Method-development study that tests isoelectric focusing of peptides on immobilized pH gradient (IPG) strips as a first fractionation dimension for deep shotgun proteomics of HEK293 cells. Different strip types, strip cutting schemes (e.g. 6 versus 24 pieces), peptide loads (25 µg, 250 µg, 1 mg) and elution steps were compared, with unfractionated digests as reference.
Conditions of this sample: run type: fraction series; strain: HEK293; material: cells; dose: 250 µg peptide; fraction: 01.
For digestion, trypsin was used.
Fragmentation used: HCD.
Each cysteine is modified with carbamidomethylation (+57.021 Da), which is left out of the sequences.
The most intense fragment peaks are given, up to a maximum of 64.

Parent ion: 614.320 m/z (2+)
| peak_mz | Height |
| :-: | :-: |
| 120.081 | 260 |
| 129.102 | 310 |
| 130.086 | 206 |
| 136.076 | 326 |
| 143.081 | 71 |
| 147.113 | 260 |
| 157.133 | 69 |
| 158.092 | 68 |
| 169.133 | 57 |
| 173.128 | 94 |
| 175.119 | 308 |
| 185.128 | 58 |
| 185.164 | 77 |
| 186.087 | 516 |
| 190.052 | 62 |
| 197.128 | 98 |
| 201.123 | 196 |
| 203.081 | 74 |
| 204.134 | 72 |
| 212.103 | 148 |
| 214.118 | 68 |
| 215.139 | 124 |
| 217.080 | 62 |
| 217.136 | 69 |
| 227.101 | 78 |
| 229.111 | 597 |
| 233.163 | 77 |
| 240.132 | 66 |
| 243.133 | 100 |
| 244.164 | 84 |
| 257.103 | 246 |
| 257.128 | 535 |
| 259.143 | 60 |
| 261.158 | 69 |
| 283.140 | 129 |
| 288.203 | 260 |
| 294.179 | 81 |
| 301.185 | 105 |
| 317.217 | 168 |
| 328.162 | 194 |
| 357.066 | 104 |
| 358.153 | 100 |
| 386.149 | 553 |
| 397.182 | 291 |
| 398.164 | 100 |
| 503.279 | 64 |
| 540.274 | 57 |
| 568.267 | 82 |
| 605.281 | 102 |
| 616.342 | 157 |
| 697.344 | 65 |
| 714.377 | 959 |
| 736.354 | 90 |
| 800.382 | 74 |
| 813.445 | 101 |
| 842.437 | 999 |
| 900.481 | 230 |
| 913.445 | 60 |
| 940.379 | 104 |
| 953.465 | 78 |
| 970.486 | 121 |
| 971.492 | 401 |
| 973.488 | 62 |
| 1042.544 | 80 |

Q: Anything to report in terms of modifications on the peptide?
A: Yes, list carbamylation on the N-terminus.

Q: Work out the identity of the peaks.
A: [(714.377, "y7+"), (257.128, "b3+"), (186.087, "b2+"), (129.102, "y1-H2O+"), (397.182, "b5-H2O+"), (147.113, "y1+"), (900.481, "y9+"), (130.086, "y1-NH3+"), (328.162, "b4+"), (317.217, "y3+"), (283.140, "int PNA"), (813.445, "y8+"), (398.164, "int PNAD"), (1042.544, "y11+"), (158.092, "a2+"), (214.118, "int AAA"), (697.344, "y7-NH3+"), (503.279, "y5+")]

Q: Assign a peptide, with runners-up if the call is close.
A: [Carbamyl]-AAAASVPNADGLK
Confidence: confident

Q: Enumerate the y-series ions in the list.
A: y1, y3, y5, y7, y8, y9 and y11.